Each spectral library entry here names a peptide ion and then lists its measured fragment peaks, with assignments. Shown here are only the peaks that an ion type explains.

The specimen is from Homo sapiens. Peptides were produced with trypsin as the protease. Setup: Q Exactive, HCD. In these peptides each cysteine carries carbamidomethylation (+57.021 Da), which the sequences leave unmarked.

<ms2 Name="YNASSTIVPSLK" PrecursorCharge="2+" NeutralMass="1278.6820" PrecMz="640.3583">
<masses>129.104 130.088 136.077 147.115 250.123 260.202 278.117 349.155 397.248 426.280 444.288 543.361 656.441 757.491 844.526 931.565 1002.586</masses>
<heights>243 94 999 264 97 137 581 146 57 44 831 168 71 129 241 229 233</heights>
<ion>"y1-H2O" "y1-NH3" "imm. Y" "y1" "a2" "y2" "b2" "b3" "IVPS internal" "y4-H2O" "y4" "y5" "y6" "y7" "y8" "y9" "y10"</ion>
</ms2>
ID confidence: high